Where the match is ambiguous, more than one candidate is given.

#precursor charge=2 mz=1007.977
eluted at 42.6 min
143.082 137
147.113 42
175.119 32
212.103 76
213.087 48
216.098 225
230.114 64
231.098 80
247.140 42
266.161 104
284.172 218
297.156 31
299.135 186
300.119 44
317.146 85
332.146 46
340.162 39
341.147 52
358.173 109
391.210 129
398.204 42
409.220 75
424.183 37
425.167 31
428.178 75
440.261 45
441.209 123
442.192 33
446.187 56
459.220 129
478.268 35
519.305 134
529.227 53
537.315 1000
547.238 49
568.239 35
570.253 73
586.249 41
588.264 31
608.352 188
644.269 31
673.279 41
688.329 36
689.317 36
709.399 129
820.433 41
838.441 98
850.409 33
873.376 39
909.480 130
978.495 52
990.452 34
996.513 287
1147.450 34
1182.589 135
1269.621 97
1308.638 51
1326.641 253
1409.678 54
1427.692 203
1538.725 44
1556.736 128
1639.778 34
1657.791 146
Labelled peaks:
147.113  y_1
284.172  y_2
440.261  y_4
537.315  y_5
608.352  y_6
709.399  y_7
838.441  y_8
909.480  y_9
996.513  y_10
1182.589  y_11
1269.621  y_12
1326.641  y_13
1427.692  y_14
1556.736  y_15
1657.791  y_16
143.082  b_1
230.114  b_2
358.173  b_3
459.220  b_4
588.264  b_5
689.317  b_6
266.161  y_2-H2O
820.433  y_8-H2O
978.495  y_10-H2O
1308.638  y_13-H2O
1409.678  y_14-H2O
1538.725  y_15-H2O
1639.778  y_16-H2O
212.103  b_2-H2O
340.162  b_3-H2O
341.147  b_3-NH3
441.209  b_4-H2O
442.192  b_4-NH3
570.253  b_5-H2O
213.087  internal TE-H2O
216.098  internal SQ
231.098  internal TE
299.135  internal SQT-H2O
317.146  internal SQT
332.146  internal TET
391.210  internal PGVH
446.187  internal SQTE
First choice: (carb)-VSQTETGSWSAETAPGVHK
How sure: 99%
PTMs: carbamylation on the N-terminus | Elemental formula: C85H131N25O32 | Theoretical neutral mass: 2013.9392 Da | Source protein: SH2 domain-containing protein 1A (SH2D1A, O60880) | Protein's organism: Homo sapiens

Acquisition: The analysed material came from Homo sapiens. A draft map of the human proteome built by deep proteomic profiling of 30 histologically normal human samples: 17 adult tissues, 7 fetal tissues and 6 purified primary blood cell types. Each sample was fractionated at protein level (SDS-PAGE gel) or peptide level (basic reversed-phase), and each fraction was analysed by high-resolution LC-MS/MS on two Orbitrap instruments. Experimental condition: clinical group: histologically normal; time: adult; material: CD4+ T cells; extract: basic reversed-phase peptide fractionation; method: basic reversed-phase fractionation, LTQ Orbitrap Elite; fraction: 19. Protein cleavage by trypsin. The data were collected using HCD fragmentation.